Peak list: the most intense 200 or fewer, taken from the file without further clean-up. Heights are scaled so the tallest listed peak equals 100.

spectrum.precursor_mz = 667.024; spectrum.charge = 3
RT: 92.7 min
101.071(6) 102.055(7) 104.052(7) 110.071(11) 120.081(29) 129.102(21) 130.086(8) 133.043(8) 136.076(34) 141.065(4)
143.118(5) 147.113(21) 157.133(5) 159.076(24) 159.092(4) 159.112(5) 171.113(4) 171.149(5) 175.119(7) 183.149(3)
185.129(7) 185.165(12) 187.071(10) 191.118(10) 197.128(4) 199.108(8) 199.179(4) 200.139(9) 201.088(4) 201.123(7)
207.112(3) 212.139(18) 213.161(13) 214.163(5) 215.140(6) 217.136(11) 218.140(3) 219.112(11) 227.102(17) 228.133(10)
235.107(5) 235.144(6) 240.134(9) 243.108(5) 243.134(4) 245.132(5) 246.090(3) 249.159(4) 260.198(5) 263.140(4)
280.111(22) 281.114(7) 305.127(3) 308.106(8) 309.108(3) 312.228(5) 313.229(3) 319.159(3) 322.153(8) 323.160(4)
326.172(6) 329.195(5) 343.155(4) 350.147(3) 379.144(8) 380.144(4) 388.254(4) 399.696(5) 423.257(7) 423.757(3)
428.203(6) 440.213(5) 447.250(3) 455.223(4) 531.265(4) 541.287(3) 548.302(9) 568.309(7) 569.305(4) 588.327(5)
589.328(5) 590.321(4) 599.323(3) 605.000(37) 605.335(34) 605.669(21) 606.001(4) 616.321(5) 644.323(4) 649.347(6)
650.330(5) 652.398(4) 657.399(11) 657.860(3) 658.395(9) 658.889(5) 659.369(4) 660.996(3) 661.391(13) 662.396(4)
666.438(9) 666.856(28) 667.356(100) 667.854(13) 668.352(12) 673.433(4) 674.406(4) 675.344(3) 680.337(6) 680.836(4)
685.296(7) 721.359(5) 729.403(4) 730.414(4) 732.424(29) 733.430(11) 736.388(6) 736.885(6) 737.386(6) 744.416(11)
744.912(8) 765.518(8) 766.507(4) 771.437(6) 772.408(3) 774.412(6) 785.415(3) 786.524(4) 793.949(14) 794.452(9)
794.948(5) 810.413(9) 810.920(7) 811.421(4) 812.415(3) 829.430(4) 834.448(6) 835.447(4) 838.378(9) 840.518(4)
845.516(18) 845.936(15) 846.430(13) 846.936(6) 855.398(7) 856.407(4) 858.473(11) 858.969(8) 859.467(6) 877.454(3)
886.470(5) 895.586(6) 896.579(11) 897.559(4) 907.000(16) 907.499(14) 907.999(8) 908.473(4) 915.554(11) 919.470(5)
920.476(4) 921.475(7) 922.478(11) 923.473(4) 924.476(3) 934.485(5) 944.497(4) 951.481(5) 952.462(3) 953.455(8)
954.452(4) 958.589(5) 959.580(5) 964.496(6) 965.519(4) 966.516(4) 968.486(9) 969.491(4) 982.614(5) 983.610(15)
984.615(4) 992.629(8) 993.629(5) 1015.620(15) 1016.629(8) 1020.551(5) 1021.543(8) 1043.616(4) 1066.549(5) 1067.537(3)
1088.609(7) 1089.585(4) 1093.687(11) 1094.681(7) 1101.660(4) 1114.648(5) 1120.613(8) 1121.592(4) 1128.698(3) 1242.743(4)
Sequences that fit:
- DAPEVNMNLGLIALTKGDK | 0.99
PTMs: none
Explained intensity: 29%
Backbone bonds with an ion: 15 of 18
Residues whose order the peaks leave open: D1-A2, N6-M7, G17-D18
Marked peaks: [(605.000, "y17+++"), (605.335, "y17+++ isotope"), (732.424, "y7"), (159.076, "a2"), (129.102, "y1-H2O"), (605.669, "y17+++ 2nd isotope"), (147.113, "y1"), (845.516, "y8"), (907.000, "y17++"), (1015.620, "y10"), (907.499, "y17++ isotope"), (793.949, "y15++"), (661.391, "y6"), (744.416, "y14++"), (733.430, "y7 isotope"), (858.473, "y16++"), (187.071, "b2"), (548.302, "y5"), (794.452, "y15++ isotope"), (907.999, "y17++ 2nd isotope"), (858.969, "y16++ isotope"), (130.086, "y1-NH3"), (1016.629, "y10 isotope"), (744.912, "y14++ isotope"), (423.257, "y8++"), (104.052, "immonium M"), (102.055, "immonium E"), (685.296, "internal PEVNMN"), (326.172, "internal PEV"), (859.467, "y16++ 2nd isotope"), (958.589, "y9"), (440.213, "internal PEVN"), (794.948, "y15++ 2nd isotope"), (606.001, "y17+++ 3rd isotope"), (662.396, "y6 isotope"), (1242.743, "y12"), (319.159, "y3"), (447.250, "y4"), (1128.698, "y11"), (423.757, "y8++ isotope")]

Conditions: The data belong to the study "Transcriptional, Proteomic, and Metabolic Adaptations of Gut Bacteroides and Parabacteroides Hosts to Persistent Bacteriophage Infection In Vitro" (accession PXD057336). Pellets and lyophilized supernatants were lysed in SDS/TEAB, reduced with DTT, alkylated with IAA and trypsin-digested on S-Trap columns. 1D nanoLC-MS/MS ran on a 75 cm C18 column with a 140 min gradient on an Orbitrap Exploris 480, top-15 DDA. Digestion was done with trypsin. Instrument used: Orbitrap Exploris 480. Fragmentation used: HCD.